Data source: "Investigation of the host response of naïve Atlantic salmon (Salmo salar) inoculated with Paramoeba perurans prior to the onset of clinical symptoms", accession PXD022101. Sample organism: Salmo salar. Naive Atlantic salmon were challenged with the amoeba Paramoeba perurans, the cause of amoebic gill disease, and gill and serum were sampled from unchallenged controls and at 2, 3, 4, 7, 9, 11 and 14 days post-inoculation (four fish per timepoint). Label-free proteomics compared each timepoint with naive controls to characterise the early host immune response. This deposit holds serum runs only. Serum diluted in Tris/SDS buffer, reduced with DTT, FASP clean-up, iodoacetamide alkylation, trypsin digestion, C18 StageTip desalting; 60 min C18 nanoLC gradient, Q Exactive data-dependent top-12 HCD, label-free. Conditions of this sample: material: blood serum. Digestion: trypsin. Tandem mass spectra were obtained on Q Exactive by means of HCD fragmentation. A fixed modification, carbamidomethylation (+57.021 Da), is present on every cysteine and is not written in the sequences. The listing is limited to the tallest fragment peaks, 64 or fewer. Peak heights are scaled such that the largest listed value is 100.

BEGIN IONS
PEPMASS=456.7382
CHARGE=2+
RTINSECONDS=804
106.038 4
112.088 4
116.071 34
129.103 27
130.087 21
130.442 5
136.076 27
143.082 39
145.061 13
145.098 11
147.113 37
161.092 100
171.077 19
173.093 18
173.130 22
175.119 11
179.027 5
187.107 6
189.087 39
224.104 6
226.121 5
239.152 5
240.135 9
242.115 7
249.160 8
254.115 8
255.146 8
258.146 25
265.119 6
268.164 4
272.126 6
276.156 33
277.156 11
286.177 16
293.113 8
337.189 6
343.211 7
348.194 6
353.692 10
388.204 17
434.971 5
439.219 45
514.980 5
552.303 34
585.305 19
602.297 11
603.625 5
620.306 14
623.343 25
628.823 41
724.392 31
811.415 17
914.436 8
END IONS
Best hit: TSTALYEK
P(correct): 99%
Elemental formula: C40H65N9O15; Backbone bonds with an ion: 7 of 7; Protein match: Plasminogen (plg, A0A1S3S8H0); Protein's organism: Salmo salar
Peak identities: 129.10 is y1-H2O | 130.09 is y1-NH3 | 136.08 is immonium Y | 145.10 is internal TA-CO | 147.11 is y1 | 161.09 is a2 | 171.08 is b2-H2O | 173.09 is internal TA | 189.09 is b2 | 249.16 is internal LY-CO | 258.15 is y2-H2O | 265.12 is internal YE-CO | 268.16 is internal TAL-H2O | 272.13 is b3-H2O | 276.16 is y2 | 277.16 is internal LY | 286.18 is internal TAL | 293.11 is internal YE | 348.19 is internal ALY | 353.69 is y6-H2O++ | 439.22 is y3 | 552.30 is y4 | 623.34 is y5 | 724.39 is y6 | 811.42 is y7